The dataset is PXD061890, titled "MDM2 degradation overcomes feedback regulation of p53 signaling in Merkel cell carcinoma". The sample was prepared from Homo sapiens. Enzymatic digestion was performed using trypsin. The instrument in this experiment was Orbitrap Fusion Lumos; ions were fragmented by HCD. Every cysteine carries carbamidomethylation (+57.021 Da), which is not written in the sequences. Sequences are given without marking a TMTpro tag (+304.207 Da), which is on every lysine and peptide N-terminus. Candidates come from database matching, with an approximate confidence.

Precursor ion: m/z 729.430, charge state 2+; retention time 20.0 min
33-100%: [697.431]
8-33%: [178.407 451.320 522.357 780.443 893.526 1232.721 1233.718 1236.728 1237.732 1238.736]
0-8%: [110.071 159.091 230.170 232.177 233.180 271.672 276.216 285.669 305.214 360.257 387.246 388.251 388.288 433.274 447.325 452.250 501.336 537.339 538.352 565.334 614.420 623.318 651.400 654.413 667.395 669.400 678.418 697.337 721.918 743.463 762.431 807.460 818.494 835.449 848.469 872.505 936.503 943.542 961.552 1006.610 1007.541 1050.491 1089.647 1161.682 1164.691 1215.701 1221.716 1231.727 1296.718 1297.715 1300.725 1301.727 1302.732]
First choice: M[+15.9949]IIEEAK (possible, 50%) / M[+15.9949]LLEEAK (possible, 50%)
The I/L forms fit the peaks equally well.
Neutral mass: 1456.845 Da
Identified fragments (first sequence): y1 = 451.320 | y2 = 522.357 | y3 = 651.400 | y4 = 780.443 | y5 = 893.526 | y6 = 1006.610 | b1 = 452.250 | b2 = 565.334 | b3 = 678.418 | b4 = 807.460 | b5 = 936.503 | b6 = 1007.541 | y4-H2O = 762.431 | b2-CH4SO = 501.336 | b3-CH4SO = 614.420 | b4-CH4SO = 743.463 | b5-CH4SO = 872.505 | b6-CH4SO = 943.542 | a2 = 537.339 | precursor-CH4SO++ = 697.431 | whole tag = 305.214